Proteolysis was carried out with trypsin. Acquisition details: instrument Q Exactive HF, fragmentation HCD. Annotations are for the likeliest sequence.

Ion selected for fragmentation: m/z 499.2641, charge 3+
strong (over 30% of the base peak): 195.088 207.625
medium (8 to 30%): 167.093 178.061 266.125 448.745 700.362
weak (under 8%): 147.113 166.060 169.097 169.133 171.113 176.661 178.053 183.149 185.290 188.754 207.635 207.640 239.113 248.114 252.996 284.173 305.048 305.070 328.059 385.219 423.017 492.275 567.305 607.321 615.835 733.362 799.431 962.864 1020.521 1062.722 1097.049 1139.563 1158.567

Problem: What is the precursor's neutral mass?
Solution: That works out to 1494.770 Da: (m/z − 1.00728) × 3.

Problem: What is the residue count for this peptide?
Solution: 13 amino acid residues.

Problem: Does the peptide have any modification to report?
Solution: None to report.

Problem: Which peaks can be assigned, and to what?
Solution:
mz,ion
147.113,y1 +K
284.173,y2 +H
385.219,y3 +T
1020.521,y8
567.305,y9^2 +L
615.835,y10^2 +P
195.088,b2 +GH
266.125,b3 +A
733.362,b7
607.321,y10-NH3^2
248.114,b3-H2O
167.093,a2

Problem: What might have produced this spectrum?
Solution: GHAPLEQQHITHK
Confidence: 99%